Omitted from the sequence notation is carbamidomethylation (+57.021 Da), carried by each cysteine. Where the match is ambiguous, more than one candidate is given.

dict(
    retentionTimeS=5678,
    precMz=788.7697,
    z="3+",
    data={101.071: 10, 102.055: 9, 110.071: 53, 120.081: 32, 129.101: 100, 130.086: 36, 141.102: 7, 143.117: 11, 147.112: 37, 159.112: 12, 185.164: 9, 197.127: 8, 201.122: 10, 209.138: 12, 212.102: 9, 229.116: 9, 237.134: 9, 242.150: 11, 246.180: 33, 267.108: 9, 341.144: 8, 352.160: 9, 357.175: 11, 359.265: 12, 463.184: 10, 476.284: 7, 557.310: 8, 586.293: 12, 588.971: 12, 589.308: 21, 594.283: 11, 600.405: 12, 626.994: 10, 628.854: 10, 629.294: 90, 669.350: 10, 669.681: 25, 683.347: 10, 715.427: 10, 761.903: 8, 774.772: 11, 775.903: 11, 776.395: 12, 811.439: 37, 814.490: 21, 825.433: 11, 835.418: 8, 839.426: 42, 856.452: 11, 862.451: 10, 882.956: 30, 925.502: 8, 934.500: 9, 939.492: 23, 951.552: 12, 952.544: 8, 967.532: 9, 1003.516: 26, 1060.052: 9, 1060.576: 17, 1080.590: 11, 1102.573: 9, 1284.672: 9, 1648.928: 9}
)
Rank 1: (+43.01)-SVQRDPIKGFLEHVDLQLVK (prob. 0.80); something unlisted (prob. 0.20)
Precursor neutral mass: 2363.287 Da
Assigned peaks: 129.101 y1-H2O; 629.294 b5; 110.071 imm(H); 839.426 b7; 811.439 a7; 147.112 y1; 130.086 y1-NH3; 246.180 y2; 120.081 imm(F); 882.956 b15(2+); 1003.516 b17(2+); 939.492 b16(2+); 814.490 y7; 359.265 y3; 209.138 int HV-CO; 600.405 y5; 951.552 y8; 775.903 b13(2+); 825.433 b14(2+); 1080.590 y9; 242.150 int LQ; 357.175 int DLQ; 715.427 y6; 201.122 int DL-CO; 101.071 imm(Q); 229.116 int DL; 267.108 int EH; 102.055 imm(E); 967.532 b8; 212.102 b2-H2O; 1060.052 b18(2+); 237.134 int HV; 352.160 int HVD; 1284.672 b11; 341.144 b3-NH3; 476.284 y8(2+)

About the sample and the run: organism=Streptomyces coelicolor A3(2). Digestion protease: trypsin. Instrument: Q Exactive; fragmentation: HCD.